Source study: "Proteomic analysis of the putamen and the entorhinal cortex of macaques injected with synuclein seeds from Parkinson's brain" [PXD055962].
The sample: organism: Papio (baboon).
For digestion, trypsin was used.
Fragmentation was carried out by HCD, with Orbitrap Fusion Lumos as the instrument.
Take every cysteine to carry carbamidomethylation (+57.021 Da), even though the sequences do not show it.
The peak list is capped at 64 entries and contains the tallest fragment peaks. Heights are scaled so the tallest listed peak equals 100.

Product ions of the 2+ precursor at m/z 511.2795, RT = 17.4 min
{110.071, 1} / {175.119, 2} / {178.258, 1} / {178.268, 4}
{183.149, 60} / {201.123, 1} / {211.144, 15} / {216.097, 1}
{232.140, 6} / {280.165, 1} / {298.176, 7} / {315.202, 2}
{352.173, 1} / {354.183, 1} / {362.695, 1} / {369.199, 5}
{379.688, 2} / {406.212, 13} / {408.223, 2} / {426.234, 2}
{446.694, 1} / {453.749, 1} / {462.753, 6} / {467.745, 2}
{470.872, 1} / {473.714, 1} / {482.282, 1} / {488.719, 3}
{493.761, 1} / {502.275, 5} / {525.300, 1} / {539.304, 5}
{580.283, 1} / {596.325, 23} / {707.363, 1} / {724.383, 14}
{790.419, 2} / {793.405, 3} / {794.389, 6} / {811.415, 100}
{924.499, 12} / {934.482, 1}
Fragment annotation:
175.119,y1 +R
232.140,y2 +G
369.199,y3 +H
482.282,y4 +I
539.304,y5 +G
596.325,y6 +G
724.383,y7 +Q
362.695,y7^2+
811.415,y8 +S
406.212,y8^2+
924.499,y9 +I
462.753,y9^2+
211.144,b2 +PI
298.176,b3 +S
426.234,b4 +Q
790.419,b8
352.173,y3-NH3
707.363,y7-NH3
354.183,y7-NH3^2+
793.405,y8-H2O
794.389,y8-NH3
453.749,y9-H2O^2+
280.165,b3-H2O
408.223,b4-H2O
183.149,a2
502.275,precursor-H2O^2+
201.123,int(IS)
216.097,int(SQ)
110.071,imm. H
Proposed peptide: PISQGGIHGR, good
Formula: C43H72N16O13
Neutral mass: 1020.544 Da
Order taken from the database: none